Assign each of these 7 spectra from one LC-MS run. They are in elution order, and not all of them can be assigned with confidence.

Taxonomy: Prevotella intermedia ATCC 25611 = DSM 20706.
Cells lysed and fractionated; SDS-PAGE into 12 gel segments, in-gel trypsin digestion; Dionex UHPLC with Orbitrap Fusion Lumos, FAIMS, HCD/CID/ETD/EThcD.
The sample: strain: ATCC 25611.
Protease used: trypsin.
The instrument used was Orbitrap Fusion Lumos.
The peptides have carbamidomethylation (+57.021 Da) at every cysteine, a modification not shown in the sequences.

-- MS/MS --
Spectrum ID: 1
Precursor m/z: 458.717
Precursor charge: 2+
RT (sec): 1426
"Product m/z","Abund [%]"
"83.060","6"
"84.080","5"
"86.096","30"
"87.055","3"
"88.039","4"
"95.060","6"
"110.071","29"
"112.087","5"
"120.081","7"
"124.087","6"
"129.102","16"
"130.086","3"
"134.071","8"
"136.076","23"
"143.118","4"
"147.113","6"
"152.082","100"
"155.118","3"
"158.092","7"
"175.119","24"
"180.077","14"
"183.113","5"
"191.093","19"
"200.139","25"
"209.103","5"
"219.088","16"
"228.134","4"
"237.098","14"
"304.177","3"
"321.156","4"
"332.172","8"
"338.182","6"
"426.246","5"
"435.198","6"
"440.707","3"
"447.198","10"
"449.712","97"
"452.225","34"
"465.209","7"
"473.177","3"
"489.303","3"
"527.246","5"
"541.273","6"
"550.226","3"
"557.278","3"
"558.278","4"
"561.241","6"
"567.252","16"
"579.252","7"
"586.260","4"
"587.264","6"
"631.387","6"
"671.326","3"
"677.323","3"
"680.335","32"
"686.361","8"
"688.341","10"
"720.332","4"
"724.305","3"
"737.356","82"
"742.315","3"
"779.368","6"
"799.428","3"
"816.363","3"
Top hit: [Acetyl]-HGLDNYR
Confidence in the match: 90%
Molecular formula: C39H57N13O13 | Calculated monoisotopic mass: 915.4199 Da
Annotation:
  175.119 y1
  338.182 y2
  452.225 y3
  567.252 y4
  680.335 y5
  737.356 y6
  180.077 b1
  237.098 b2
  465.209 b4
  579.252 b5
  742.315 b6
  158.092 y1-17
  321.156 y2-17
  435.198 y3-17
  550.226 y4-17
  720.332 y6-17
  219.088 b2-18
  332.172 b3-18
  447.198 b4-18
  561.241 b5-18
  724.305 b6-18
  152.082 a1
  209.103 a2
  449.712 parent-18^2
  86.096 L/I immonium
  87.055 N immonium
  88.039 D immonium
  110.071 H immonium
  112.087 R-17 immonium
  136.076 Y immonium

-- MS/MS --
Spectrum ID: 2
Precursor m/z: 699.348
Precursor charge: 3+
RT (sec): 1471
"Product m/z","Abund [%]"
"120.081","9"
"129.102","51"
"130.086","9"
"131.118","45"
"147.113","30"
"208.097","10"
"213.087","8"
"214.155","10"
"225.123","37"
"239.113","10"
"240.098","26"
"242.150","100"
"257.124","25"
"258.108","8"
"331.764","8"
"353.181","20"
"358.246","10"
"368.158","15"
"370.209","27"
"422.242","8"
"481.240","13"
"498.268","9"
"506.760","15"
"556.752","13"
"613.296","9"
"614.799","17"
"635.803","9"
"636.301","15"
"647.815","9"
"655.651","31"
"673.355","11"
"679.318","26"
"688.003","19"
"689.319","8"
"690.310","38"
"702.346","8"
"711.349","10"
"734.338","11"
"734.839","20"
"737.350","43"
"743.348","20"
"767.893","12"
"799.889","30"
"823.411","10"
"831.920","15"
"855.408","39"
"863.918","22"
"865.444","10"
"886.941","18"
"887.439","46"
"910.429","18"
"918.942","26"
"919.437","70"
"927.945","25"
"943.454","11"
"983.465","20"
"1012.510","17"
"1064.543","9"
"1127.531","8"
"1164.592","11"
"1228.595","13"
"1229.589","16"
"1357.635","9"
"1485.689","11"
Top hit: no peptide assigned

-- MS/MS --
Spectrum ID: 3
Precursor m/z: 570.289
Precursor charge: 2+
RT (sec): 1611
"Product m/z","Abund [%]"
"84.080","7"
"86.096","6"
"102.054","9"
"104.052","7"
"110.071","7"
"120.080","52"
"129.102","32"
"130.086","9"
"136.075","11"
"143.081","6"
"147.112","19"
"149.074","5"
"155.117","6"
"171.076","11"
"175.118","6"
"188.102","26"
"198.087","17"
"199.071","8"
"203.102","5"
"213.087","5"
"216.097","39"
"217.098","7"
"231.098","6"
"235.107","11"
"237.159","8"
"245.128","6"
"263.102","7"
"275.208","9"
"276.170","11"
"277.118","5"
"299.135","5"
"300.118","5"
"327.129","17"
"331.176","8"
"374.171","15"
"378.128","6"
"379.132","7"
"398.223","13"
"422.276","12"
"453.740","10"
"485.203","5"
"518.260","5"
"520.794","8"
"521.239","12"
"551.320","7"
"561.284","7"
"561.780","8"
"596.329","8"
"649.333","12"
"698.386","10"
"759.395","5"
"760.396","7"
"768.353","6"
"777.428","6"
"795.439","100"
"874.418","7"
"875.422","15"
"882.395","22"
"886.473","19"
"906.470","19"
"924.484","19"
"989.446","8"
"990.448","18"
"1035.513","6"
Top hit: NTEPFEFKK
Confidence in the match: 99%
Molecular formula: C53H78N12O16 | Calculated monoisotopic mass: 1138.5659 Da | Termini: one end was not made by the enzyme
Annotation:
  147.112 y1
  275.208 y2
  422.276 y3
  551.320 y4
  698.386 y5
  795.439 y6
  398.223 y6^2
  924.484 y7
  216.097 b2
  129.102 y1-18
  130.086 y1-17
  777.428 y6-18
  906.470 y7-18
  453.740 y7-18^2
  198.087 b2-18
  199.071 b2-17
  327.129 b3-18
  188.102 a2
  561.284 parent-18^2
  561.780 parent-17^2
  203.102 TE-28 internal
  213.087 TE-18 internal
  231.098 TE internal
  245.128 PF internal
  276.170 FK internal
  277.118 FE internal
  374.171 EPF internal
  521.239 PFEF internal
  649.333 PFEFK internal
  84.080 K-17 immonium
  102.054 E immonium
  120.080 F immonium

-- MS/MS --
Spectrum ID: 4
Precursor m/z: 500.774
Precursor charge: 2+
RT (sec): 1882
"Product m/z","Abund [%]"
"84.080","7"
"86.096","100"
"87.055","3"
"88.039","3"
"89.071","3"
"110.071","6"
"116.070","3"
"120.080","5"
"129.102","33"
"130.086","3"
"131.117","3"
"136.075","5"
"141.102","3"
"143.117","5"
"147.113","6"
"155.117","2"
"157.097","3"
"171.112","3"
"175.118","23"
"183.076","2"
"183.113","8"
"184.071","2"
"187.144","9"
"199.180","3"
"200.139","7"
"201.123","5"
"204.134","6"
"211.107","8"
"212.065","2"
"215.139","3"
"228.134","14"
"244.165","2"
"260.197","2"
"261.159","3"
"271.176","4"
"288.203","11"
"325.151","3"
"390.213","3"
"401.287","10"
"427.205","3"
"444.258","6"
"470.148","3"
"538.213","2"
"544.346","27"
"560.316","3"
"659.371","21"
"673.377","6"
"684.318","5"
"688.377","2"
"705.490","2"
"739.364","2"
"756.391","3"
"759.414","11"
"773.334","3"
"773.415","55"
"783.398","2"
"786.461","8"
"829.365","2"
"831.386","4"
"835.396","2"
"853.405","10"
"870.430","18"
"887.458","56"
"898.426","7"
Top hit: INNDE[Methyl]LLR
Confidence in the match: 90%
Molecular formula: C42H73N13O15 | Calculated monoisotopic mass: 999.5349 Da
Annotation:
  175.118 y1
  288.203 y2
  401.287 y3
  544.346 y4
  659.371 y5
  773.415 y6
  887.458 y7
  228.134 b2
  271.176 y2-17
  756.391 y6-17
  870.430 y7-17
  211.107 b2-17
  325.151 b3-17
  200.139 a2
  86.096 L/I immonium
  87.055 N immonium
  88.039 D immonium

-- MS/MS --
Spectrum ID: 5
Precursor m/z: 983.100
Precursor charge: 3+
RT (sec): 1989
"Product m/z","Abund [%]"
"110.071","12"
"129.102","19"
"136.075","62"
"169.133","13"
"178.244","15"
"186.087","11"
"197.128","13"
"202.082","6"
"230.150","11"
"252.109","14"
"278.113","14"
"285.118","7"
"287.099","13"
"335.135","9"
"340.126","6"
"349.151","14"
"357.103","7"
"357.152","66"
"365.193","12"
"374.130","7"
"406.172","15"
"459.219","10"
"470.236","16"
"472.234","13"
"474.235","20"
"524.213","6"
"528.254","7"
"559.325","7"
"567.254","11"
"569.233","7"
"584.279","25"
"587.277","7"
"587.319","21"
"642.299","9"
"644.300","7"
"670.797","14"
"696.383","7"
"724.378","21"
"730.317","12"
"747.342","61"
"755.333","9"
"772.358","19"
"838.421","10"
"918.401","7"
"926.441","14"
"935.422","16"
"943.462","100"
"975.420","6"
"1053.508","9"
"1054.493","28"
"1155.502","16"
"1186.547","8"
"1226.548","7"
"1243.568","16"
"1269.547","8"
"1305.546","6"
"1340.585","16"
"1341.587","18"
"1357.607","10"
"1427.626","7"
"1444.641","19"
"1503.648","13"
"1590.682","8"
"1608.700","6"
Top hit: TKNDGAGQYGYNAYSNGDQPVYNIHNS
Confidence in the match: 98%
Molecular formula: C126H179N37O46 | Calculated monoisotopic mass: 2946.2805 Da | Termini: one end was not made by the enzyme
Annotation:
  357.152 y3
  470.236 y4
  584.279 y5
  747.342 y6
  943.462 y8
  472.234 y8^2
  1186.547 y10
  1243.568 y11
  1357.607 y12
  1444.641 y13
  230.150 b2
  459.219 b4
  587.277 b6
  644.300 b7
  772.358 b8
  935.422 b9
  1155.502 b11
  1269.547 b12
  1340.585 b13
  670.797 b13^2
  1503.648 b14
  1590.682 b15
  202.082 y2-18
  340.126 y3-17
  567.254 y5-17
  730.317 y6-17
  926.441 y8-17
  1053.508 y9-18
  1054.493 y9-17
  1226.548 y11-17
  1427.626 y13-17
  755.333 b8-17
  918.401 b9-17
  975.420 b10-17
  169.133 PV-28 internal
  186.087 GQ internal
  197.128 PV internal
  252.109 HN internal
  278.113 YN internal
  287.099 NDG internal
  335.135 GYN internal
  349.151 GQY internal
  365.193 NIH internal
  374.130 SNGD internal
  406.172 GQYG internal
  474.235 PVYN internal
  528.254 YNIH internal
  587.319 PVYNI internal
  724.378 PVYNIH internal
  110.071 H immonium
  136.075 Y immonium
  1341.587 b13 M+1

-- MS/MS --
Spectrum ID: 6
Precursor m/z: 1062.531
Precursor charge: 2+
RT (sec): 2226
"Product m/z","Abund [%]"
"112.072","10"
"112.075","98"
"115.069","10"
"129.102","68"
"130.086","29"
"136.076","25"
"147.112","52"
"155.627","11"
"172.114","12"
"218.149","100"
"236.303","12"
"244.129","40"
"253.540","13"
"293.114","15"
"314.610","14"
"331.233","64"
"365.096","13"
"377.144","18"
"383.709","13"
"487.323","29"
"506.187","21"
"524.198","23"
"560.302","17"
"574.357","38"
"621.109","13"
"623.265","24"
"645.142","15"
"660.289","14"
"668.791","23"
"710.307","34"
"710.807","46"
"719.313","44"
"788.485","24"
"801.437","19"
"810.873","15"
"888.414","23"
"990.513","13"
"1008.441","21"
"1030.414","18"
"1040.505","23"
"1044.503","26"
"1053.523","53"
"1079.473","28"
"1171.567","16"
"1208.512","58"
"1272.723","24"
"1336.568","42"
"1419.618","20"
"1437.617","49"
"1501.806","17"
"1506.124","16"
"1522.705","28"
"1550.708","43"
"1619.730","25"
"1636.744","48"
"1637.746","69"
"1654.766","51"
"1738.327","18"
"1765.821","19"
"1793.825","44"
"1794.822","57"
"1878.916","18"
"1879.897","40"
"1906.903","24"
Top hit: SGSYEVNDRAEQTLSK[Formyl]IAK
Confidence in the match: 90%
Molecular formula: C89H146N26O34 | Calculated monoisotopic mass: 2123.0495 Da
Annotation:
  147.112 y1
  218.149 y2
  331.233 y3
  487.323 y4
  574.357 y5
  788.485 y7
  1272.723 y11
  1501.806 y13
  990.513 y17^2
  524.198 b5
  623.265 b6
  1008.441 b9
  1079.473 b10
  1208.512 b11
  1336.568 b12
  668.791 b12^2
  1437.617 b13
  719.313 b13^2
  1550.708 b14
  1637.746 b15
  1793.825 b16
  1906.903 b17
  129.102 y1-18
  130.086 y1-17
  377.144 b4-18
  506.187 b5-18
  1419.618 b13-18
  710.307 b13-18^2
  710.807 b13-17^2
  1619.730 b15-18
  888.414 b16-18^2
  1522.705 a14
  1765.821 a16
  1878.916 a17
  1053.523 parent-18^2
  244.129 SK[Formyl] internal
  293.114 YE internal
  136.076 Y immonium
  1794.822 b16 M+1

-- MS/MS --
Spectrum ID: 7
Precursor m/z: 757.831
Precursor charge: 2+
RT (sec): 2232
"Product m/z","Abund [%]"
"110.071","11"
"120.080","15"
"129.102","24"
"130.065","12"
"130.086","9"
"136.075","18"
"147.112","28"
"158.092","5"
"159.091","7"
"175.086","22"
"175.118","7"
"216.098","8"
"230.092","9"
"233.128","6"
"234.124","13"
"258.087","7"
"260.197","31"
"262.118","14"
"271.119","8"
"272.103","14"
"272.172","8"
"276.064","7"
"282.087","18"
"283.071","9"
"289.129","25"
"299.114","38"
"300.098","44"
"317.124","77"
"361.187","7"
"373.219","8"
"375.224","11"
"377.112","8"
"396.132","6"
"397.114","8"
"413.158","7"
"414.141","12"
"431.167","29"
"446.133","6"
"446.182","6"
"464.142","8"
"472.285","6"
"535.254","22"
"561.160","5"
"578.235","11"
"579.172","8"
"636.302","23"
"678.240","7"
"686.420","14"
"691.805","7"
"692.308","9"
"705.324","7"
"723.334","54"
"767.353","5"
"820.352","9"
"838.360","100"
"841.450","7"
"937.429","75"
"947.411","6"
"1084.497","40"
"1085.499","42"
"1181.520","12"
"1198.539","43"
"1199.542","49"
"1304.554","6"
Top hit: NW[Oxidation]NFVDSTCDLK
Confidence in the match: 75%
Annotation:
  147.112 y1
  260.197 y2
  375.224 y3
  535.254 y4
  636.302 y5
  723.334 y6
  838.360 y7
  937.429 y8
  1084.497 y9
  1198.539 y10
  317.124 b2
  431.167 b3
  578.235 b4
  129.102 y1-18
  130.086 y1-17
  705.324 y6-18
  820.352 y7-18
  1181.520 y10-17
  691.805 y11-18^2
  299.114 b2-18
  300.098 b2-17
  413.158 b3-18
  414.141 b3-17
  289.129 a2
  234.124 NF-28 internal
  262.118 NF internal
  276.064 CD internal
  361.187 NFV internal
  377.112 TCD internal
  464.142 DSTC internal
  120.080 F immonium
  159.091 W immonium
  692.308 y11-18^2 M+1
  1085.499 y9 M+1
  1199.542 y10 M+1